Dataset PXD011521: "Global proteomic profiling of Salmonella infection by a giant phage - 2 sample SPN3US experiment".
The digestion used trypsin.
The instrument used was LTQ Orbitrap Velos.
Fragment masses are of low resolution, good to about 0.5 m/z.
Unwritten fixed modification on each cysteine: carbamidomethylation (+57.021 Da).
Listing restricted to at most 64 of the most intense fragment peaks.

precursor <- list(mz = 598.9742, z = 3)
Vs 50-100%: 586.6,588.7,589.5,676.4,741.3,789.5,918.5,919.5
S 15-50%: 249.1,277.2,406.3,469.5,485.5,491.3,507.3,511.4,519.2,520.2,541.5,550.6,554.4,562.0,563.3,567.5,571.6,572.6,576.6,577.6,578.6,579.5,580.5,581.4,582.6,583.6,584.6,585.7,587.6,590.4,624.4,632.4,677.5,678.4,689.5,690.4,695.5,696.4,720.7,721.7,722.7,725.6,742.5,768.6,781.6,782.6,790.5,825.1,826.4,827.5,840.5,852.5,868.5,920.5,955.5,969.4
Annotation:
y_5	624.4
y_6	695.5
y_7	826.4
y_8	955.5
y_10^2+	585.7
b_7	741.3
b_8	840.5
b_9	969.4
b_9^2+	485.5
b_11^2+	586.6
b_14^2+	768.6
b_15^2+	825.1
y_4 or b_5	511.4
b_15^3+ or b_10^2+	550.6
y_6 isotope	696.4
b_7 isotope	742.5
y_7 isotope	827.5
Candidate: RPVSADDVEMALNHIK
Match confidence: high
Close rivals: none found
Elemental formula: C76H127N23O25S
Calculated monoisotopic mass: 1793.9094 Da
Precursor error: -4.8 ppm
Share of listed intensity explained: 27%
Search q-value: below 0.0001